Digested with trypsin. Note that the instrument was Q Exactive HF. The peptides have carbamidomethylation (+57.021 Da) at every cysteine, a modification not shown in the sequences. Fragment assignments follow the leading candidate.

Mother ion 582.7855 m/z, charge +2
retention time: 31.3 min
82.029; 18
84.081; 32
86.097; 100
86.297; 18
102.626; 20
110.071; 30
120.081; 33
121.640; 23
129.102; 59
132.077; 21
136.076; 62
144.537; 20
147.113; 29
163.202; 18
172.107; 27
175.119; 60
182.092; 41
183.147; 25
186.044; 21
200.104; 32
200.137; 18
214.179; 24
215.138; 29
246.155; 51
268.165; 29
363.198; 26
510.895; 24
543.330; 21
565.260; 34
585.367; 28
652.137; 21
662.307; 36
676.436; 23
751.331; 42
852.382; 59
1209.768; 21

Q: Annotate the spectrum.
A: 86.097: imm. L/I, 120.081: imm. F, 172.107: a2+, 175.119: y1+, 182.092: b2-H2O+, 200.104: b2+, 246.155: y2+, 751.331: y6+, 852.382: y7+

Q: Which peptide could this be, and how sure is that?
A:
* QAITNFEDAR [99%]

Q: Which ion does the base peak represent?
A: The peak at m/z 86.097 is the ion imm. L/I, which here means the immonium ion of leucine or isoleucine.

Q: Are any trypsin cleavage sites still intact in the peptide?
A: Count: 0.

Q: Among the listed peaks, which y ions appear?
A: y1, y2, y6 and y7.

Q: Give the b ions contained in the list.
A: b2.